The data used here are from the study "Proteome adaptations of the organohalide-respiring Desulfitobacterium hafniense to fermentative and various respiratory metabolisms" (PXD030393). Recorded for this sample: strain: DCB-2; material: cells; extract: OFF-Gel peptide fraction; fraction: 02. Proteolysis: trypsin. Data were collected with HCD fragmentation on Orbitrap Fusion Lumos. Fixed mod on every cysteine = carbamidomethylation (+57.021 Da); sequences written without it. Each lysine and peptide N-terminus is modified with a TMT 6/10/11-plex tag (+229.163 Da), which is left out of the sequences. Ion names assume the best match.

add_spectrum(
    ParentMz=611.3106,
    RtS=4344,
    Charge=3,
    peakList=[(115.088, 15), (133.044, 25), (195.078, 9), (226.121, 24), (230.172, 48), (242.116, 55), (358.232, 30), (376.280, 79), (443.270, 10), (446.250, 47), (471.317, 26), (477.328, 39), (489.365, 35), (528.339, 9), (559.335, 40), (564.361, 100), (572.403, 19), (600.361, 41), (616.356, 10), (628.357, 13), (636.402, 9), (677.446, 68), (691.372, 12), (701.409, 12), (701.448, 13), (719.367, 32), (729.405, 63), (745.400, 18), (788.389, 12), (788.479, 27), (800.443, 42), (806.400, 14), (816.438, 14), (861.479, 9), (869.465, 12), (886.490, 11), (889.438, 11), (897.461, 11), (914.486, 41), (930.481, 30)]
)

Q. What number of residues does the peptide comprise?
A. Number of residues: 11.

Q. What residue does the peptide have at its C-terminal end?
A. Lysine (K)

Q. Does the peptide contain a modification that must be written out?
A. Yes. Modification entry: oxidation on M9.

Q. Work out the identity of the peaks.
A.
376.280,y1
489.365,y2
636.402,y3
446.250,b2
559.335,b3
719.367,b4
806.400,b5
572.403,y3-CH4SO
701.448,y4-CH4SO
861.479,y5-CH4SO
788.389,b5-H2O
889.438,b6-H2O
691.372,a4
133.044,C(cam) immonium
230.172,whole tag

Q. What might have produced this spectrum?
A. SELCSTCEM[Oxidation]LK, near certain

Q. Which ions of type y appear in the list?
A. y1, y2 and y3.